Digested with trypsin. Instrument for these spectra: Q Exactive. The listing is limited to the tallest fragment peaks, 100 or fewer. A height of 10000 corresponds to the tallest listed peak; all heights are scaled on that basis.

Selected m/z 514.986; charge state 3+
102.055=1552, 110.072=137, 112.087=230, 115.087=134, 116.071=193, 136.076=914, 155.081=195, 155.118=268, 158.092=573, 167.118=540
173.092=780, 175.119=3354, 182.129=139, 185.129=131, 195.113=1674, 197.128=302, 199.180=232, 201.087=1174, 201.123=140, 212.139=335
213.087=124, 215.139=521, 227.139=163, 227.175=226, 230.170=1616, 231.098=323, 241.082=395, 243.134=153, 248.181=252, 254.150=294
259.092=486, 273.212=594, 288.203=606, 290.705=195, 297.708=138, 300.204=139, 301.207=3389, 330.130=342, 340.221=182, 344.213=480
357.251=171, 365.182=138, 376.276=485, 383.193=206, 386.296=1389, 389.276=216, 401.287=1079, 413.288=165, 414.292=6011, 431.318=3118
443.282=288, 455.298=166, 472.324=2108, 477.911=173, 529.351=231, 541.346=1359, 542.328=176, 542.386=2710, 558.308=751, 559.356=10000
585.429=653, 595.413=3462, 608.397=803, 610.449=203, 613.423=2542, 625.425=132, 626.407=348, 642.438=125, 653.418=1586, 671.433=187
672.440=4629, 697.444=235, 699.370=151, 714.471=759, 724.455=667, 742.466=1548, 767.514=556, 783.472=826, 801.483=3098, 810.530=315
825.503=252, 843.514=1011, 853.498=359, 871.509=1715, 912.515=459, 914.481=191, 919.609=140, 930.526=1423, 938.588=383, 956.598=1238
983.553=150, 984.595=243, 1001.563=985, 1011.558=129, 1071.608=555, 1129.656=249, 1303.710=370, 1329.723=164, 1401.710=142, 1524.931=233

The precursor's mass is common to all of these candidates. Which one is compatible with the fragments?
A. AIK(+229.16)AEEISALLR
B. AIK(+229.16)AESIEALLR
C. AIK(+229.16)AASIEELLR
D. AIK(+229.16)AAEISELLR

A, AIK(+229.16)AEEISALLR.

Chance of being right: 99%
Fragment assignments: [(175.119, "y1 +R"), (288.203, "y2 +L"), (401.287, "y3 +L"), (472.324, "y4 +A"), (559.356, "y5 +S"), (672.440, "y6 +I"), (801.483, "y7 +E"), (930.526, "y8 +E"), (1001.563, "y9 +A"), (185.129, "b2 +AI"), (542.386, "b3 +K(+229.16)"), (613.423, "b4 +A"), (742.466, "b5 +E"), (871.509, "b6 +E"), (984.595, "b7 +I"), (158.092, "y1-NH3"), (455.298, "y4-NH3"), (541.346, "y5-H2O"), (542.328, "y5-NH3"), (783.472, "y7-H2O"), (912.515, "y8-H2O"), (983.553, "y9-H2O"), (167.118, "b2-H2O"), (595.413, "b4-H2O"), (724.455, "b5-H2O"), (853.498, "b6-H2O"), (585.429, "a4"), (714.471, "a5"), (843.514, "a6"), (956.598, "a7"), (173.092, "AE-CO internal"), (199.180, "LL-CO internal"), (201.087, "AE internal"), (201.123, "IS internal"), (215.139, "EI-CO internal"), (227.175, "LL internal"), (231.098, "EE-CO internal"), (241.082, "EE-H2O internal"), (243.134, "EI internal"), (259.092, "EE internal"), (330.130, "AEE internal"), (671.433, "IK(+229.16)AE internal"), (102.055, "immonium E"), (112.087, "immonium R-NH3"), (230.170, "whole tag")]